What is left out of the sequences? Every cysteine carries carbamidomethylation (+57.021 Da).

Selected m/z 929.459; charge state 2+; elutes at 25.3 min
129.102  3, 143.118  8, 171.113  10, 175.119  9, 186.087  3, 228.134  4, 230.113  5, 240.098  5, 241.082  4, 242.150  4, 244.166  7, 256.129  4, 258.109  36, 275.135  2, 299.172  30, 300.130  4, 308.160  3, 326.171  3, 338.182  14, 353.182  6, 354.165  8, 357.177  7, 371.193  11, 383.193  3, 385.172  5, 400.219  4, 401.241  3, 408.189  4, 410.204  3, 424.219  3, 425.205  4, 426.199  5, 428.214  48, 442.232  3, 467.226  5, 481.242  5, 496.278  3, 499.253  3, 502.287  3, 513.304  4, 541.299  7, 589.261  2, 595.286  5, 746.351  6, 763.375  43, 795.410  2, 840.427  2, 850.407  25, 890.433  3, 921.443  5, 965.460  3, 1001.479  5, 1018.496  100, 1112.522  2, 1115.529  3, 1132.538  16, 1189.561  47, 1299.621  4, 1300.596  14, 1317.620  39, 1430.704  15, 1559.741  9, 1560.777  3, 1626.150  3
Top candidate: AVQEIQGNPASPAQEYR
Probability correct: 0.99
Also possible: none close
Mods: none
Formula: C79H124N24O28
Calculated mass: 1856.9017 Da
Share of listed intensity explained: 88%
Bond coverage: 14 of 16
Species: Homo sapiens
Neutral mass: 1856.903 Da
Stretches of unproven order: A1-V2, P12-A13
Labelled peaks:
y9: 1018.496
b4: 428.214
y11: 1189.561
y6: 763.375
y12: 1317.620
internal-QE: 258.109
b3: 299.172
y7: 850.407
y10: 1132.538
y13: 1430.704
y12-17: 1300.596
y2: 338.182
internal-QEI: 371.193
b2: 171.113
y1: 175.119
y14: 1559.741
a2: 143.118
internal-VQE: 357.177
b5: 541.299
internal-PASP: 353.182
y6-17: 746.351
internal-QE-28: 230.113
y8: 921.443
y3: 467.226
internal-PAQE: 426.199
y4: 595.286
internal-QE-18: 240.098
y9-17: 1001.479
internal-PAS: 256.129
a4: 400.219
internal-IQ: 242.150
a5: 513.304
internal-VQ: 228.134
y12-18: 1299.621
internal-QGN: 300.130
internal-QEIQ: 499.253
internal-PASPA: 424.219
internal-QG: 186.087
b4-18: 410.204
b8: 840.427
internal-PAQEY: 589.261

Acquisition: Source species: Homo sapiens. The sample: clinical group: histologically normal; time: adult; material: monocytes; extract: basic reversed-phase peptide fractionation; method: basic reversed-phase fractionation, LTQ Orbitrap Elite; fraction: 24. Method used for fragmentation: HCD.